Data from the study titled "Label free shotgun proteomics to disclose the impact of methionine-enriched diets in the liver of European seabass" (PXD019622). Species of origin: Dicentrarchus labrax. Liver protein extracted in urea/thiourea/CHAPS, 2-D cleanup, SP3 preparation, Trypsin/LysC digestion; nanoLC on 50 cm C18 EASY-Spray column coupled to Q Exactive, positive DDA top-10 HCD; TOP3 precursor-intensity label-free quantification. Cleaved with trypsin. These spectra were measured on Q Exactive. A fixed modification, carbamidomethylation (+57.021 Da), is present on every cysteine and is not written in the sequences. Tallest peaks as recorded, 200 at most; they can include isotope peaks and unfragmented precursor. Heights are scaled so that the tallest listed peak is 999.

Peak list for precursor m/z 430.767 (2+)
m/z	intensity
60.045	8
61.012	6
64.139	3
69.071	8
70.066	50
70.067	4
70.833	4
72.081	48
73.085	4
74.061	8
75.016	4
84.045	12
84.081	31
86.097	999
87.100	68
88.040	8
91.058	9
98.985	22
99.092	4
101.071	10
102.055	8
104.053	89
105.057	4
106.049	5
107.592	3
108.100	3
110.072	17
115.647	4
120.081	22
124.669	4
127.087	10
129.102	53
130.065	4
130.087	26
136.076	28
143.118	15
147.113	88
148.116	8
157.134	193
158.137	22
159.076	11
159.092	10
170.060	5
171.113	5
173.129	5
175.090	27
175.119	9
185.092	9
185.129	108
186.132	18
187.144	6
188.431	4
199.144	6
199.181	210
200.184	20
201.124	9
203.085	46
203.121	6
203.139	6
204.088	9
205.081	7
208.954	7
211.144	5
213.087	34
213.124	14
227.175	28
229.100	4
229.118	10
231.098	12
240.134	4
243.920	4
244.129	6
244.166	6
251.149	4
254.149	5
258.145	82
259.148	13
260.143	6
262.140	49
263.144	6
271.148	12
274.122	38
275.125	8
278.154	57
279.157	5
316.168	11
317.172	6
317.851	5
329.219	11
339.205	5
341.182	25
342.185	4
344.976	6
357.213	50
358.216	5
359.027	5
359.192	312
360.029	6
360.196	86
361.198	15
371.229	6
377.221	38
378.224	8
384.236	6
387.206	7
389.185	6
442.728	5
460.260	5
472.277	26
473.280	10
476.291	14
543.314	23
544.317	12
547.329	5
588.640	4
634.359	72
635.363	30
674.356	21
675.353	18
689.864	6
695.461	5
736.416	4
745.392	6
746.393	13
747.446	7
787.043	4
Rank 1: LISAVVMK
Confidence: 0.99
Lower-ranked matches: -
Modifications: none
Formula: C39H73N9O10S
Calculated mass: 859.5201 Da
Bond coverage: 7 of 7
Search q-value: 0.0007
Source protein: Protein transport protein Sec31A (sec31a, A0A8C4HUC2)
Assignments: 60.045 = imm. S | 72.081 = imm. V | 73.085 = imm. V iso1 | 84.081 = imm. K-NH3 | 86.097 = imm. L/I | 87.100 = imm. L/I iso1 | 104.053 = imm. M | 105.057 = imm. M iso1 | 129.102 = y1-H2O | 130.087 = y1-NH3 | 143.118 = internal AV-CO | 147.113 = y1 | 148.116 = y1 iso1 | 159.076 = internal SA | 171.113 = internal AV | 173.129 = internal IS-CO | 199.144 = internal VV | 199.181 = a2 | 200.184 = a2 iso1 | 201.124 = internal IS | 227.175 = b2 | 240.134 = internal SAV-H2O | 258.145 = internal SAV | 259.148 = internal SAV iso1 | 260.143 = y2-H2O | 278.154 = y2 | 279.157 = y2 iso1 | 357.213 = internal SAVV | 358.216 = internal SAVV iso1 | 371.229 = internal ISAV | 377.221 = y3 | 378.224 = y3 iso1 | 476.291 = y4 | 547.329 = y5 | 634.359 = y6 | 635.363 = y6 iso1 | 747.446 = y7